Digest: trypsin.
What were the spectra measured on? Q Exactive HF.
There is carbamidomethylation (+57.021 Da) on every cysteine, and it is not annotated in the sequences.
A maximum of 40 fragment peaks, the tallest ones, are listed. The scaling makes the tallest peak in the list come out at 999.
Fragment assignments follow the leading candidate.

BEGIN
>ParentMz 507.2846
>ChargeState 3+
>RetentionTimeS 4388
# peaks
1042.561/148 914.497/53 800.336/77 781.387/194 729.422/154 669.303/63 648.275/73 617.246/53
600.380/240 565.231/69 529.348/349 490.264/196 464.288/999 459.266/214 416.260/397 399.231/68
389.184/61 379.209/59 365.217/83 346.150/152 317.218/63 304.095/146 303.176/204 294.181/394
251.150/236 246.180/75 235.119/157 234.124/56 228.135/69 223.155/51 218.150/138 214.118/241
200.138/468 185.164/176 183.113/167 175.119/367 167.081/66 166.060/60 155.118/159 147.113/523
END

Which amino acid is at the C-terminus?
Arginine (R).

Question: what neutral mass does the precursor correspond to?
1518.832 Da, obtained as 3 × (m/z − 1.00728).

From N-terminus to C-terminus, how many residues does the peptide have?
Residues: 13.

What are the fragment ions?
{"200.138": "a2", "416.260": "y3", "175.119": "y1", "529.348": "y4", "600.380": "y5", "303.176": "y2", "729.422": "y6", "1042.561": "y9", "365.217": "y6^2+", "228.135": "b2", "399.231": "y3-17", "379.209": "internal-LHQ", "914.497": "y8"}

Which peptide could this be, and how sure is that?
* NILHQGQEAILQR, 0.99

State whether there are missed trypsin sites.
None were missed.

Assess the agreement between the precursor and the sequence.
Referenced to the computed m/z of 507.2828, the error is +3.5 ppm.